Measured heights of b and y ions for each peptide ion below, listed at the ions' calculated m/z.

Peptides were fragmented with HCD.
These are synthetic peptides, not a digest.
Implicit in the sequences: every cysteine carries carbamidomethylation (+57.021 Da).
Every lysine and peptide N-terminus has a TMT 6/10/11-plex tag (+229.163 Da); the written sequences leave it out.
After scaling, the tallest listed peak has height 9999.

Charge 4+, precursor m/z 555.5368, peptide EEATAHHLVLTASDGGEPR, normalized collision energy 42
-----
(175.119,1800) (y1)
(272.172,7900) (y2)
(359.213,400) (b1)
(401.214,300) (y3)
(434.722,2300) (b6++)
(458.236,1200) (y4)
(488.255,700) (b2)
(503.251,9999) (b7++)
(515.257,5800) (y5)
(559.292,900) (b3)
(559.793,5898) (b8++)
(609.327,2900) (b9++)
(630.284,1800) (y6)
(660.340,1100) (b4)
(665.869,200) (b10++)
(717.316,1500) (y7)
(731.377,2900) (b5)
(788.353,500) (y8)
(868.436,4699) (b6)
(889.401,200) (y9)
-----

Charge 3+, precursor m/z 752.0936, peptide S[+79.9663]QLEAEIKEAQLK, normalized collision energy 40
-----
(376.276,9999) (y1)
(397.169,2400) (b1)
(489.360,5000) (y2)
(587.882,2199) (y6++)
(617.418,2500) (y3)
(638.311,500) (b3)
(644.424,3100) (y7++)
(688.456,3798) (y4)
(708.945,1100) (y8++)
(744.464,2800) (y9++)
(767.354,1000) (b4)
(808.985,2099) (y10++)
(817.498,2900) (y5)
(865.527,1000) (y11++)
(929.556,1000) (y12++)
(967.434,300) (b6)
(1174.756,900) (y6)
-----

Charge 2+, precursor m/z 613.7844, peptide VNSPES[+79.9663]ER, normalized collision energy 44
-----
(175.119,9999) (y1)
(304.162,1400) (y2)
(329.239,2600) (b1)
(443.282,3100) (b2)
(530.314,6298) (b3)
(756.409,900) (b5)
-----

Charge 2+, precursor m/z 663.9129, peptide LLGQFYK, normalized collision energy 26
-----
(343.254,9999) (b1)
(376.276,4099) (y1)
(456.338,6699) (b2)
(513.360,2300) (b3)
(539.339,3701) (y2)
(641.418,3701) (b4)
(686.407,3899) (y3)
(788.487,2800) (b5)
(814.466,1700) (y4)
(871.488,7499) (y5)
(951.550,1600) (b6)
(984.572,7299) (y6)
-----

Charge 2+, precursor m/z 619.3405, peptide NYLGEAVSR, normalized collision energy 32
-----
(175.119,7001) (y1)
(262.151,1000) (y2)
(344.213,5200) (b1)
(361.219,500) (y3)
(432.257,7402) (y4)
(507.276,4099) (b2)
(561.299,400) (y5)
(618.321,3999) (y6)
(620.361,4599) (b3)
(677.382,2199) (b4)
(731.405,3601) (y7)
(806.425,9701) (b5)
(877.462,9999) (b6)
(894.468,4699) (y8)
(976.530,5200) (b7)
(1063.562,3300) (b8)
-----

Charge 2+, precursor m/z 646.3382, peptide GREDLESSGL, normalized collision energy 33
-----
(132.102,1791) (y1)
(189.123,3731) (y2)
(276.155,1940) (y3)
(363.187,1194) (y4)
(400.727,1492) (b5++)
(443.293,448) (b2)
(465.248,9999) (b6++)
(508.764,4628) (b7++)
(552.280,5225) (b8++)
(580.791,7313) (b9++)
(605.314,896) (y6)
(687.362,2687) (b4)
(800.446,448) (b5)
(929.489,1194) (b6)
(1016.521,896) (b7)
(1103.553,448) (b8)
(1160.574,448) (b9)
-----

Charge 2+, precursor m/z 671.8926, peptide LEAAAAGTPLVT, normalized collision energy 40
-----
(120.066,300) (y1)
(219.134,1000) (y2)
(343.254,1500) (b1)
(429.271,500) (y4)
(472.297,2300) (b2)
(543.334,3100) (b3)
(614.371,6801) (b4)
(685.408,9999) (b5)
(756.445,4399) (b6)
(813.467,4299) (b7)
(871.488,600) (y10)
(914.514,2600) (b8)
(1124.651,100) (b10)
-----

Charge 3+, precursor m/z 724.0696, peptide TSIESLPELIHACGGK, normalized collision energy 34
-----
(331.218,500) (b1)
(376.276,600) (y1)
(418.250,600) (b2)
(429.726,8398) (y6++)
(433.297,900) (y2)
(486.268,1100) (y7++)
(490.319,3601) (y3)
(531.334,900) (b3)
(542.810,800) (y8++)
(650.349,8300) (y4)
(655.858,1899) (y10++)
(660.377,1500) (b4)
(712.400,200) (y11++)
(721.386,9999) (y5)
(725.411,3100) (b11++)
(747.409,3300) (b5)
(760.930,2199) (b12++)
(820.437,200) (y13++)
(840.945,700) (b13++)
(858.445,4899) (y6)
(860.493,8998) (b6)
(920.495,300) (y15++)
(971.529,1300) (y7)
(1084.614,200) (y8)
(1086.588,3899) (b8)
(1199.672,3501) (b9)
(1310.709,600) (y10)
(1312.756,3798) (b10)
-----

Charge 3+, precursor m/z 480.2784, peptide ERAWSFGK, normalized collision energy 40
-----
(258.161,3601) (b2++)
(293.679,500) (b3++)
(359.213,1300) (b1)
(376.276,2900) (y1)
(386.719,400) (b4++)
(430.235,500) (b5++)
(433.297,9999) (y2)
(503.769,600) (b6++)
(515.314,400) (b2)
(532.280,600) (b7++)
(540.811,1100) (y7++)
(580.366,4399) (y3)
(586.351,300) (b3)
(667.398,4799) (y4)
(772.430,300) (b4)
(853.477,1200) (y5)
(859.462,500) (b5)
(924.514,1000) (y6)
(1006.531,300) (b6)
(1063.552,700) (b7)
-----

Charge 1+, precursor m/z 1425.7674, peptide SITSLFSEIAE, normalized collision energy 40
-----
(219.098,200) (y2)
(317.202,9999) (b1)
(430.286,5800) (b2)
(531.334,6899) (b3)
(618.366,9599) (b4)
(731.450,3701) (b5)
(878.518,1899) (b6)
(965.551,1100) (b7)
(1094.593,300) (b8)
-----

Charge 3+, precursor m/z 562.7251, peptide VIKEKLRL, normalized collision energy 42
-----
(132.102,298) (y1)
(288.203,2239) (y2)
(329.239,9999) (b1)
(379.776,1791) (y4++)
(400.294,1045) (b3++)
(401.287,1642) (y3)
(442.323,2837) (b2)
(464.815,2239) (b4++)
(622.926,4924) (y6++)
(643.444,1343) (b5++)
(679.468,7314) (y7++)
(887.588,1045) (y5)
(928.623,597) (b4)
(1244.845,746) (y6)
-----